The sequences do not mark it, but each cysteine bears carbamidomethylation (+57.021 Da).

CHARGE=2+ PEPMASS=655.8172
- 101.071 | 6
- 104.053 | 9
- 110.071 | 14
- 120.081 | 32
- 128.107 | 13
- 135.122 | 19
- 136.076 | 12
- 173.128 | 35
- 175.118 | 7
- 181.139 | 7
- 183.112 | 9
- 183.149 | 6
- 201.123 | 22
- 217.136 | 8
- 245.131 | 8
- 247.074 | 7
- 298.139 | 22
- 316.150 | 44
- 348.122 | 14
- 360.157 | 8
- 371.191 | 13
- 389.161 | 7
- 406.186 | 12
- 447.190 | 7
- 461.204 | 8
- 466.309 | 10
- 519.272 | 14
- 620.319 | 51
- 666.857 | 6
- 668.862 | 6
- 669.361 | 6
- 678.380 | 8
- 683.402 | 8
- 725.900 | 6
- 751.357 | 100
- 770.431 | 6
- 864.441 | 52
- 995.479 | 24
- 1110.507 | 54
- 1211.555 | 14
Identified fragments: 175.118: y1, 406.186: y3, 519.272: y4, 620.319: y5, 751.357: y6, 864.441: y7, 995.479: y8, 1110.507: y9, 1211.555: y10, 201.123: b2, 316.150: b3, 447.190: b4, 389.161: y3-17, 183.112: b2-18, 298.139: b3-18, 173.128: a2, 217.136: ML-28 internal, 245.131: ML internal, 247.074: DM internal, 348.122: TDM internal, 360.157: DML internal, 461.204: TDML internal, 104.053: Imm-M
Proposed sequence: VTDMLMTICAR (99%)
Modified residues: only the fixed ones; Elemental formula: C53H95N15O17S3; Monoisotopic mass: 1309.6192 Da; Mass error: +0.5 ppm; Bond coverage: 9 of 10; Neutral mass: 1309.620 Da; Order not shown by the fragments: C9-A10

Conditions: The biological source of the sample is Homo sapiens. Precursors were fragmented using HCD.